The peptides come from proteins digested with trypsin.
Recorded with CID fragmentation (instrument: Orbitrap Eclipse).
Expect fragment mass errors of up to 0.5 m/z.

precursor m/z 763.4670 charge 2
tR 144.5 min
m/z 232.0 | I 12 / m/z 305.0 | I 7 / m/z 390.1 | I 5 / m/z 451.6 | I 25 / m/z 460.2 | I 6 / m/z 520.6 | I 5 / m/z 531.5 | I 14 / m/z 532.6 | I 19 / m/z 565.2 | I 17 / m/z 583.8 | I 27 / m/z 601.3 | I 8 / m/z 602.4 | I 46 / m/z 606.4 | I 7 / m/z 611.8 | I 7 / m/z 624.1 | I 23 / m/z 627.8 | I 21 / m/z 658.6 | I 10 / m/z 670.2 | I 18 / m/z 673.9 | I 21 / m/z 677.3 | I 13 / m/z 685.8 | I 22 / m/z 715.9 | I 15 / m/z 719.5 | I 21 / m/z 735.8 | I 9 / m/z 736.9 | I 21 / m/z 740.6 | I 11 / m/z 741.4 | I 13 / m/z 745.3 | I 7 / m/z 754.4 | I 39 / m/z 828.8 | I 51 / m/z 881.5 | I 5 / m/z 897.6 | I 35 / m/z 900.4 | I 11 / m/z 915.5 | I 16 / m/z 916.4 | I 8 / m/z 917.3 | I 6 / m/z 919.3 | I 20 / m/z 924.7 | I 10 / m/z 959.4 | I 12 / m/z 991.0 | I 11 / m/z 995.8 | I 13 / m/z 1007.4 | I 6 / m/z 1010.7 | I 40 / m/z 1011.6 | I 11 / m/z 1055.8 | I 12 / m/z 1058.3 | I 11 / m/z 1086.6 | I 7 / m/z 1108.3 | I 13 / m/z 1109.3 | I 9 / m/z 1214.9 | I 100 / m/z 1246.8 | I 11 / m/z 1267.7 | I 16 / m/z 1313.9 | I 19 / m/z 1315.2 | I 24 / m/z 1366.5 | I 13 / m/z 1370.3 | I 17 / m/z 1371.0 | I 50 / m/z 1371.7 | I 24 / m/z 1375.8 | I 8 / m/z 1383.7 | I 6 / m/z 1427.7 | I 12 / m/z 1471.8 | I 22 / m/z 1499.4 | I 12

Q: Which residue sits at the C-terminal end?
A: Histidine (H)

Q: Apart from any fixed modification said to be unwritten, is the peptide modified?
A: Yes. Modification(s): a TMTpro tag on the N-terminus.

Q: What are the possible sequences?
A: [TMTpro]-LLALLSLGEVGH - 99%

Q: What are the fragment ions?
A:
531.5  b2
602.4  b3
754.4  precursor-H2O(2+)
828.8  b5
897.6  b6-H2O
924.7  y9
995.8  y10
1214.9  b9
1313.9  b10
1371.0  b11

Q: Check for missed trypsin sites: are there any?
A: None present.

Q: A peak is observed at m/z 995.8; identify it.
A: The ion y10 accounts for m/z 995.8: the last 10 residues (ALLSLGEVGH), charge 1+.